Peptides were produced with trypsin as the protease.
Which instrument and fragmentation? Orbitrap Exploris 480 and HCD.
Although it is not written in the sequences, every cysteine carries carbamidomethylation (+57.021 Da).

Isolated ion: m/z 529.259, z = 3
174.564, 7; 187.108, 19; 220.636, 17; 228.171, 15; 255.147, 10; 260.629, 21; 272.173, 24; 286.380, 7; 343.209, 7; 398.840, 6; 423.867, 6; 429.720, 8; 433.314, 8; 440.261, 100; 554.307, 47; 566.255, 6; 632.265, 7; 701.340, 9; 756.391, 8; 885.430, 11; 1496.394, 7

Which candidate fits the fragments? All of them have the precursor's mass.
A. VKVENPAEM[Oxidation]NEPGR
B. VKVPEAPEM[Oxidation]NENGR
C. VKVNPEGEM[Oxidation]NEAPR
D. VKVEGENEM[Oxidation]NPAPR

D, VKVEGENEM[Oxidation]NPAPR. Count of matched b and y ions: 1 for A, 1 for B, 3 for C and 9 for D.

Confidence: almost certain, 99%
Peak identities:
272.173	y2
343.209	y3
440.261	y4
220.636	y4++
554.307	y5
701.340	y6
228.171	b2
756.391	b7
885.430	b8
255.147	y2-NH3